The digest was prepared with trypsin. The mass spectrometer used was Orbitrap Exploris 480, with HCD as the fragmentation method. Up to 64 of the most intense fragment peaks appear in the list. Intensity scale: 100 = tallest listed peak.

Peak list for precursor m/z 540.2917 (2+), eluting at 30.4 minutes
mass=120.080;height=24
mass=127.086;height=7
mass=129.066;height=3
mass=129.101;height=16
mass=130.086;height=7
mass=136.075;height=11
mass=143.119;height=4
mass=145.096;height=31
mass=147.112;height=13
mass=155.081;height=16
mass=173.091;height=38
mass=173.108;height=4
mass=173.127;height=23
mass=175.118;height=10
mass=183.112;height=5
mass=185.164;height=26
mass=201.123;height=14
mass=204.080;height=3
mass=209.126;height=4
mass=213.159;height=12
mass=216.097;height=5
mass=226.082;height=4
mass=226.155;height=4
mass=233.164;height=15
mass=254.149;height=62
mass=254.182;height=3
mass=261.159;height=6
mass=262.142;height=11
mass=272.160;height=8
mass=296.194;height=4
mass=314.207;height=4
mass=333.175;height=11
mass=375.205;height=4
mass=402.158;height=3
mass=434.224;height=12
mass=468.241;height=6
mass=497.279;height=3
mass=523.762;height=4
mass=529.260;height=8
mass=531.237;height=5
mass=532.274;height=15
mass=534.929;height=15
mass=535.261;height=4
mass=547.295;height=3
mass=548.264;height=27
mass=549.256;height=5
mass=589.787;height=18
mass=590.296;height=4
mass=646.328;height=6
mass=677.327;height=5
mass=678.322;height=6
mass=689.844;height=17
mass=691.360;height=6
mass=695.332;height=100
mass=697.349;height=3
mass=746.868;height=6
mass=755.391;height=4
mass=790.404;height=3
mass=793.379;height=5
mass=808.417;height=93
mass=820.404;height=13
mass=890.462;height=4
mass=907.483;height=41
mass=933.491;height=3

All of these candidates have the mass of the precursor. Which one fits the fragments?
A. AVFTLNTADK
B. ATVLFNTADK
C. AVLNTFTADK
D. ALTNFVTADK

Pick B, ATVLFNTADK.

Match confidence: 0.99
Annotation: 695.332 y6, 808.417 y7, 254.149 b3-H2O, 907.483 y8, 173.091 b2, 145.096 a2, 548.264 y5, 185.164 VL-CO internal, 120.080 imm(F), 173.127 TV-CO internal, 155.081 b2-H2O, 129.101 y1-H2O, 233.164 LF-CO internal, 201.123 TV internal, 147.112 y1, 434.224 y4, 213.159 VL internal, 333.175 y3, 262.142 y2, 272.160 b3, 130.086 y1-NH3, 261.159 LF internal, 531.237 y5-NH3, 677.327 y6-H2O, 216.097 NT internal, 183.112 TV-H2O internal, 314.207 TVL internal, 890.462 y8-NH3, 296.194 TVL-H2O internal, 790.404 y7-H2O, 402.158 NTAD internal